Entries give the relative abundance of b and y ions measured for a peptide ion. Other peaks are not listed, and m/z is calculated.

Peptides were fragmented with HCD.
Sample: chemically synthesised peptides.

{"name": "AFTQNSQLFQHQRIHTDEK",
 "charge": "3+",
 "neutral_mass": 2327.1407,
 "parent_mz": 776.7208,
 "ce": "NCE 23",
 "ions": [[219.113, 33, "b2"], [276.155, 24, "y2"], [320.160, 9, "b3"], [719.863, 13, "y11^2"], [840.434, 19, "y13^2"], [940.972, 67, "y15^2"], [1005.001, 41, "y16^2"], [1027.004, 50, "b17^2"], [1055.525, 100, "y17^2"]]}

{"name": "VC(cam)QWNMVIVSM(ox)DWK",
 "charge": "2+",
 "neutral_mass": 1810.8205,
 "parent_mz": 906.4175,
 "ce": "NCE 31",
 "ions": [[147.113, 7, "y1"], [260.106, 71, "b2"], [333.192, 28, "y2"], [388.165, 67, "b3"], [448.219, 5, "y3"], [574.244, 17, "b4"], [595.254, 17, "y4"], [682.286, 92, "y5"], [688.287, 9, "b5"], [781.355, 72, "y6"], [819.328, 27, "b6"], [894.439, 100, "y7"], [918.396, 6, "b7"], [993.507, 75, "y8"], [1031.480, 6, "b8"], [1124.548, 41, "y9"], [1238.591, 64, "y10"], [1424.670, 32, "y11"]]}

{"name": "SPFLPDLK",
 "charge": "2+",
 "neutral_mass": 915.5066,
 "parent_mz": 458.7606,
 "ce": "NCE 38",
 "ions": [[147.113, 53, "y1"], [185.092, 35, "b2"], [260.197, 95, "y2"], [332.160, 30, "b3"], [375.224, 9, "y3"], [415.245, 6, "y7^2"], [445.245, 6, "b4"], [472.277, 100, "y4"], [585.361, 28, "y5"], [732.429, 25, "y6"]]}

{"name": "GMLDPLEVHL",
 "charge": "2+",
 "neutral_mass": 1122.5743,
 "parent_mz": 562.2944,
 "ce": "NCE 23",
 "ions": [[189.069, 44, "b2"], [269.161, 8, "y2"], [302.153, 18, "b3"], [354.208, 29, "y6^2"], [417.180, 29, "b4"], [468.263, 11, "y8^2"], [707.409, 100, "y6"], [822.436, 57, "y7"], [935.520, 36, "y8"]]}

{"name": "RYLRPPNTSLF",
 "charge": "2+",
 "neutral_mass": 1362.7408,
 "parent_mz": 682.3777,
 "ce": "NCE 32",
 "ions": [[166.086, 53, "y1"], [279.170, 20, "y2"], [433.256, 13, "b3"], [449.256, 14, "b7^2"], [499.780, 14, "b8^2"], [543.296, 27, "b9^2"], [589.357, 38, "b4"], [599.838, 50, "b10^2"], [775.398, 100, "y7"], [931.500, 10, "y8"], [1044.584, 27, "y9"], [1207.647, 51, "y10"]]}